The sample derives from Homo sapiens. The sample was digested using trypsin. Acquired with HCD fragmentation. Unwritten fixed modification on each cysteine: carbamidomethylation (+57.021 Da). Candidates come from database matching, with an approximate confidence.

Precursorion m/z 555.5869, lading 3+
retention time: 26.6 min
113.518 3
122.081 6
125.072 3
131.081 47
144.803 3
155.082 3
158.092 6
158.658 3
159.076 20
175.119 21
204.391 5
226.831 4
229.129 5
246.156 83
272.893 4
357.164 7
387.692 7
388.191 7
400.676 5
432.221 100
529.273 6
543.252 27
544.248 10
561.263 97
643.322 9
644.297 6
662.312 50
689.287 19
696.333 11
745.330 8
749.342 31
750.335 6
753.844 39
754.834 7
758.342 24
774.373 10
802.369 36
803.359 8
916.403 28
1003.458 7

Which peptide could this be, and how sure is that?
SADSRN[+0.9840]GLNSTEGEAR (99%)

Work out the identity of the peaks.
131.081 a(2), 158.092 y(1)-NH3, 159.076 b(2), 175.119 y(1), 229.129 y(2)-NH3, 246.156 y(2), 432.221 y(4), 543.252 y(5)-H2O, 561.263 y(5), 644.297 y(6)-H2O, 662.312 y(6), 689.287 b(7), 696.333 y(13)^2, 745.330 y(14)-NH3^2, 749.342 y(7), 753.844 y(14)^2, 774.373 a(8), 802.369 b(8)

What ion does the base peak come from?
m/z 432.221 is identified as y(4), representing the last 4 residues (GEAR), charge 1+.

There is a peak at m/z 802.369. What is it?
Peak at m/z 802.369, assigned b(8): the first 8 residues (SADSRNGL), charge 1+.

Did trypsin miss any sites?
Missed after R5; count 1.